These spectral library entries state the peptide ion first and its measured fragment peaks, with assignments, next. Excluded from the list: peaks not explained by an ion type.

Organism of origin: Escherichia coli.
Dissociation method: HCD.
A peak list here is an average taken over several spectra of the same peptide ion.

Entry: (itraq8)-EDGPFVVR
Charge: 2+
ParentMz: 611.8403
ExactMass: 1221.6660
mzs: [158.093, 175.120, 257.163, 274.190, 302.152, 305.212, 356.233, 434.256, 549.284, 606.305, 617.385, 657.378, 674.405, 789.432, 822.433, 850.428, 949.499]
intensities: [16, 93, 12, 9, 8, 9, 5, 25, 39, 18, 6, 6, 100, 17, 9, 20, 10]
ann: ["y1-NH3", "y1", "y2-NH3", "y2", "internal-GPF", "tag ion", "y3-NH3", "b1", "b2", "b3", "y5", "y6-NH3", "y6", "y7", "a5", "b5", "b6"]
Chance of being right: 0.99

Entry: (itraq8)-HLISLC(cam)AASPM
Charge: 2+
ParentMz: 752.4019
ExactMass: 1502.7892
mzs: [110.073, 247.113, 305.210, 334.146, 414.276, 442.272, 514.800, 555.360, 668.443]
intensities: [57, 100, 33, 13, 12, 35, 11, 22, 19]
ann: ["imm(H)", "y2", "tag ion", "y3", "a1", "b1", "b6(2+)", "b2", "b3"]
Chance of being right: 0.99

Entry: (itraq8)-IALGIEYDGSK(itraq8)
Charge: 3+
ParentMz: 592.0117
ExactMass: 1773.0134
mzs: [102.056, 136.076, 305.210, 388.180, 390.300, 406.191, 418.295, 451.317, 489.333, 538.349, 595.372, 602.417, 659.439, 710.398, 772.523, 873.453, 901.564]
intensities: [21, 82, 26, 95, 7, 100, 46, 37, 41, 12, 30, 15, 60, 18, 16, 7, 14]
ann: ["imm(E)", "imm(Y)", "tag ion", "internal-IEY-H2O", "a1", "internal-IEY", "b1", "y1", "b2", "y2", "y3", "b3", "b4", "y4", "b5", "y5", "b6"]
Chance of being right: 0.99